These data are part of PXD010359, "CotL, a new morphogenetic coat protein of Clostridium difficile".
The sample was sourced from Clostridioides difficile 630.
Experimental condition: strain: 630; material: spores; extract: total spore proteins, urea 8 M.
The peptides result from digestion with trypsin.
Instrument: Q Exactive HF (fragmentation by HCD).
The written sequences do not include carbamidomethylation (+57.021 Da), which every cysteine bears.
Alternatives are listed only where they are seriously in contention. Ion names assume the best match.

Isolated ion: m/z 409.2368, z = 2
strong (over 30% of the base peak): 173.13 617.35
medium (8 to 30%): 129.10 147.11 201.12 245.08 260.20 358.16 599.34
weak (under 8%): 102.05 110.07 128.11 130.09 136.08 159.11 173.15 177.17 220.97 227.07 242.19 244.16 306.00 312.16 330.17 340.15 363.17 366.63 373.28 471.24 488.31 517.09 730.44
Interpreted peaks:
147.11 y1 +K
260.20 y2 +L
373.28 y3 +L
488.31 y4 +D
617.35 y5 +E
201.12 b2 +TV
330.17 b3 +E
129.10 y1-H2O
130.09 y1-NH3
242.19 y2-H2O
599.34 y5-H2O
312.16 b3-H2O
173.13 a2
227.07 internal ED-H2O
245.08 internal ED
340.15 internal EDL-H2O
358.16 internal EDL
471.24 internal EDLL
102.05 imm. E
Assignment: TVEDLLK (prob. 95%)
Formula: C36H64N8O13 | Bond coverage: 5 of 6 | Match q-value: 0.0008 | Neutral mass: 816.459 Da | Order not fixed by the main ion series: T1-V2